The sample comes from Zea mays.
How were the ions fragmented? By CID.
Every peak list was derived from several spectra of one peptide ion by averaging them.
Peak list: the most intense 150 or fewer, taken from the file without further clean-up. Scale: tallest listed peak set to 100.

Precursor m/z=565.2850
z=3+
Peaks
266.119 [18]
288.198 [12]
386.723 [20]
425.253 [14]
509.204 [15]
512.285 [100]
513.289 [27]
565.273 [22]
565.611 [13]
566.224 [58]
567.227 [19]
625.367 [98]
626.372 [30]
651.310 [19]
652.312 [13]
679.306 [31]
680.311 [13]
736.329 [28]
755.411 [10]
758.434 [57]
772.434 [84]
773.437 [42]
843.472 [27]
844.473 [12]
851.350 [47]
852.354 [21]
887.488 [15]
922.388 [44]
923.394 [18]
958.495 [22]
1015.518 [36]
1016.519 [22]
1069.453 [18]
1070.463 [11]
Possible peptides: {"GAHAGDGLGN(+0.98)AFLSHIR": "very high"}
Modifications: deamidation on N10
Formula: C73H112N24O23
Theoretical neutral mass: 1692.8332 Da
Share of listed intensity explained: 86%
Matched peaks: 266.12 is b3, 288.20 is y2, 386.72 is y6(2+), 425.25 is y3, 509.20 is b6, 512.29 is y4, 513.29 is y4+i, 565.27 is precursor(3+), 565.61 is precursor(3+)+i, 625.37 is y5, 626.37 is y5+i, 651.31 is a8, 652.31 is a8+i, 679.31 is b8, 680.31 is b8+i, 736.33 is b9, 755.41 is y6-NH3, 772.43 is y6, 773.44 is y6+i, 843.47 is y7, 844.47 is y7+i, 851.35 is b10, 852.35 is b10+i, 922.39 is b11, 923.39 is b11+i, 958.50 is y8, 1015.52 is y9, 1016.52 is y9+i, 1069.45 is b12, 1070.46 is b12+i